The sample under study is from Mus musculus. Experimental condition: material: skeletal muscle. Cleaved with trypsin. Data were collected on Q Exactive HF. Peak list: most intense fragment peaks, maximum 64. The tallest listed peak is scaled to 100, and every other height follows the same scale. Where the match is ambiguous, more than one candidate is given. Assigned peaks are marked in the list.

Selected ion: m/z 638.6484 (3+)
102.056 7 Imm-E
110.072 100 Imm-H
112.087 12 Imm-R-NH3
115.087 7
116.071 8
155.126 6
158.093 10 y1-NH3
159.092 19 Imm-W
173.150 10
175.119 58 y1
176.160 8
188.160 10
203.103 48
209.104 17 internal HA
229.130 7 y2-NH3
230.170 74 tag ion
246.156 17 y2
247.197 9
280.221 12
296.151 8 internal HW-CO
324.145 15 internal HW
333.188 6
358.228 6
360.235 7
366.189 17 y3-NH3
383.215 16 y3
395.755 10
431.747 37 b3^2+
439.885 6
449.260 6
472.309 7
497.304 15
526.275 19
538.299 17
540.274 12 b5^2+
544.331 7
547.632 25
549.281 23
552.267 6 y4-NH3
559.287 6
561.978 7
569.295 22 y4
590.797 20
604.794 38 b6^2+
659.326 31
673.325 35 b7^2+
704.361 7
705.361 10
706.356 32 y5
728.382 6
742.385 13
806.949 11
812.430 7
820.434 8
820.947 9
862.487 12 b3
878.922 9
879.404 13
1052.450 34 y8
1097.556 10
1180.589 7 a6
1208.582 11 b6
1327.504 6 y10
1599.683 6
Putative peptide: [TMT6plex]-K[TMT6plex]C[Carbamidomethyl]DGC[Carbamidomethyl]EHWHAR
Match probability: 99%
Modified residues: a TMT 6/10/11-plex tag on the N-terminus, a TMT 6/10/11-plex tag on K1, carbamidomethylation on C2 and carbamidomethylation on C5; Chemical formula: C75[13C]8H126N24[15N]2O22S2; Calculated monoisotopic mass: 1912.9191 Da; Precursor mass error: +2.3 ppm; Intensity explained: 59%; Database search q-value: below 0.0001; Organism: Mus musculus; Order taken from the database: C2-D3, G4-C5